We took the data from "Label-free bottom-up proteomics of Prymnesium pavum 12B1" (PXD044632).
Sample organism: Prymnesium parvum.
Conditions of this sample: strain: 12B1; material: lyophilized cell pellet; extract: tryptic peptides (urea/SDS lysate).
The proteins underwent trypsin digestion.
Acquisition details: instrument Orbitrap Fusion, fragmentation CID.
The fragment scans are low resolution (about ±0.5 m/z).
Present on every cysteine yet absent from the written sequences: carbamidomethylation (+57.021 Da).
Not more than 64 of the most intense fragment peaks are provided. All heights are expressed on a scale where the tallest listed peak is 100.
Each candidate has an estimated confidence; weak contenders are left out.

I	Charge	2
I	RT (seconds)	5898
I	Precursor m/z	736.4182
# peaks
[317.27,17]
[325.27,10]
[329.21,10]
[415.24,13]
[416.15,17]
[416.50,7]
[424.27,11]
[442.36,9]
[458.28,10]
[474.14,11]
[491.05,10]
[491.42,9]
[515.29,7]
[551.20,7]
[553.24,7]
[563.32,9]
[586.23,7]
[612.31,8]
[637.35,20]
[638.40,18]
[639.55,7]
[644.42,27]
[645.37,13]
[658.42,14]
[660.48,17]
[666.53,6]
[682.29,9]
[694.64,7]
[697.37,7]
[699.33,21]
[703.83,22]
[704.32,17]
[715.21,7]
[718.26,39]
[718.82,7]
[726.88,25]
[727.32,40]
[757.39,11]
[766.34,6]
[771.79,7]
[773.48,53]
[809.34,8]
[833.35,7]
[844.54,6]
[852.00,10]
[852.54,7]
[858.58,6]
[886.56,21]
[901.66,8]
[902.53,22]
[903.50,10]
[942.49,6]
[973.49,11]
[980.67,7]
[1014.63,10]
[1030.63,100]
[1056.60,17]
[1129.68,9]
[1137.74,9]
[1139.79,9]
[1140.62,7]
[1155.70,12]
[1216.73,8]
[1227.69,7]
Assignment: GVVSVGDTVELVGLK [high]
Intensity explained: 33%; Cleavages seen: 9 of 14; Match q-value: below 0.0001; Organism: Prymnesium parvum; Neutral mass: 1470.822 Da; Order not fixed by the main ion series: G1-V3, E10-L11, G13-K15
Peaks accounted for: 317.27 is y(3) | 416.50 is y(4) | 658.42 is y(6) | 757.39 is y(7) | 858.58 is y(8) | 973.49 is y(9) | 1030.63 is y(10) | 1129.68 is y(11) | 1216.73 is y(12) | 442.36 is b(5) | 1056.60 is b(11) | 1155.70 is b(12) | 325.27 is b(4)-H2O | 424.27 is b(5)-H2O | 697.37 is b(8)-H2O | 1137.74 is b(12)-H2O | 727.32 is precursor-H2O++